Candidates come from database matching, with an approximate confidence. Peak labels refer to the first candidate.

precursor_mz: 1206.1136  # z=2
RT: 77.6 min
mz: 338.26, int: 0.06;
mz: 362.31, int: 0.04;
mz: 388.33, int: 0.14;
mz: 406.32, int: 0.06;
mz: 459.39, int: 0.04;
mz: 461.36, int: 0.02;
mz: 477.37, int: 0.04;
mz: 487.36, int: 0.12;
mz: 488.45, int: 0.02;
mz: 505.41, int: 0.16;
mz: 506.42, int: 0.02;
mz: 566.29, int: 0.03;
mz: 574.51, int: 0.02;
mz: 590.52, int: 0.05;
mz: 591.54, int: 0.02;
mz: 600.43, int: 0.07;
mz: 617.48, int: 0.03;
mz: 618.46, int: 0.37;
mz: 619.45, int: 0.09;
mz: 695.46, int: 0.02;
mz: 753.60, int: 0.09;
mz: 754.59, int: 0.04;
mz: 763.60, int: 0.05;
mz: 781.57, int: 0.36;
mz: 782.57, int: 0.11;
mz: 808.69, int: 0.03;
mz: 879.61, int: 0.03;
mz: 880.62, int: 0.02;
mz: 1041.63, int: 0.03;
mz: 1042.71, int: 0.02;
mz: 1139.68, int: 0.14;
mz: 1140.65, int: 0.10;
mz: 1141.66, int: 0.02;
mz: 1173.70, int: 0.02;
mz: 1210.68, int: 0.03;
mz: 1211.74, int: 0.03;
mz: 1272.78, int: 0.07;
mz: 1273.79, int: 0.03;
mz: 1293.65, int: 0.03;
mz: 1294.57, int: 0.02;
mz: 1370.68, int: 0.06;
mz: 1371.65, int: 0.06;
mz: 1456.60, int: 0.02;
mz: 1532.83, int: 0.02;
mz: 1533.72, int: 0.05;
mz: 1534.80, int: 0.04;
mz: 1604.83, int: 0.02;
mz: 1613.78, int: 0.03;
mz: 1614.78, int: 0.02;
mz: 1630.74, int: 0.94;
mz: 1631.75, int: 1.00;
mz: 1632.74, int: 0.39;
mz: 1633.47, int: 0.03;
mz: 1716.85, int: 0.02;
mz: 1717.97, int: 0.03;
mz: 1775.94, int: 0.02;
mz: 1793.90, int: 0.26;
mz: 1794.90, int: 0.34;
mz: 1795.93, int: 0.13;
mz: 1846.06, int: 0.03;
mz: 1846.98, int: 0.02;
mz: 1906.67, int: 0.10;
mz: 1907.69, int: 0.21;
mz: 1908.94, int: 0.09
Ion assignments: 338.26 y2 | 566.29 y4 | 695.46 y5 | 879.61 y7 | 1139.68 y9 | 1210.68 y10 | 1370.68 y11 | 1533.72 y12 | 1630.74 y13 | 1793.90 y14 | 406.32 b1 | 505.41 b2 | 618.46 b3 | 781.57 b4 | 1041.63 b6 | 1272.78 b8 | 1532.83 b10 | 1846.06 b13 | 1613.78 y13-NH3 | 1775.94 y14-H2O | 487.36 b2-H2O | 600.43 b3-H2O | 763.60 b4-H2O | 477.37 a2 | 590.52 a3 | 753.60 a4 | 1173.70 a7 | 488.45 b2-H2O 13C | 506.42 b2 13C | 619.45 b3 13C | 782.57 b4 13C | 880.62 y7 13C | 1140.65 y9 13C | 1211.74 y10 13C | 1273.79 b8 13C | 1371.65 y11 13C | 1534.80 y12 13C | 1614.78 y13-NH3 13C | 1631.75 y13 13C | 1794.90 y14 13C | 1846.98 b13 13C
Best candidate: (+304.21)-TVLYPYC(+57.02)APYALELDYR, firm, 99%
Formula: C106[13C]7H167N24[15N]O31S
Precursor mass error: -2.5 ppm
Bond coverage: 12 of 16
Protein: 2',5'-phosphodiesterase 12 (Pde12, Q6AXQ5)
Residues: 314-330
Residues whose order the peaks leave open: P9-Y10, A11-L12, L14-D15, Y16-R17

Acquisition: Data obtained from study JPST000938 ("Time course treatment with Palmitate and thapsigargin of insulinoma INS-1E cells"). The material is from Rattus rattus. Peptides were generated by digestion with trypsin. Fragment spectra were generated by CID and measured on LTQ Orbitrap Velos. Fragment masses are of low resolution, good to about 0.5 m/z.